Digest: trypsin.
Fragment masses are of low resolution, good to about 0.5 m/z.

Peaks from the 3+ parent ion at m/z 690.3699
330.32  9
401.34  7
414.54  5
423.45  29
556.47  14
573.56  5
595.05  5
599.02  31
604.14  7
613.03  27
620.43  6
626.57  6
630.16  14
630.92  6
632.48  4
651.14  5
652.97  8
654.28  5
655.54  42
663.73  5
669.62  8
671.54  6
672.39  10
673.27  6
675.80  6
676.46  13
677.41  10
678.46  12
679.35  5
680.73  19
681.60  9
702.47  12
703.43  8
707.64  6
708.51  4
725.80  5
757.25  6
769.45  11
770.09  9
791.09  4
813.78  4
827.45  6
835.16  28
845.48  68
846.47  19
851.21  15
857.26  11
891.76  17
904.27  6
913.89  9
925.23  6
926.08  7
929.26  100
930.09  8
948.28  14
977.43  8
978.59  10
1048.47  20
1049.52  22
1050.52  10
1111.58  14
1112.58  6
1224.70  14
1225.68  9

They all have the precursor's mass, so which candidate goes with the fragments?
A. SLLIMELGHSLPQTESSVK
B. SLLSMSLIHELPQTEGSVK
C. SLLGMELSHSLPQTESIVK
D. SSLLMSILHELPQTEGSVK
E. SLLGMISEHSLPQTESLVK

The answer is SSLLMSILHELPQTEGSVK, option D. The b and y ion matches total 1 for A, 12 for B, 3 for C, 14 for D and 2 for E.

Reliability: 99%
Annotation: 620.43: y(6); 669.62: y(12)++; 769.45: y(14)++; 835.16: y(15)++; 891.76: y(16)++; 948.28: y(17)++; 401.34: b(4); 1111.58: b(10); 556.47: b(10)++; 655.54: y(18)-H2O+++; 423.45: y(8)++ or b(8)++; 613.03: y(11)++ or b(11)++; 845.48: y(8) or b(8); 1224.70: y(11) or b(11); 1112.58: b(10) 13C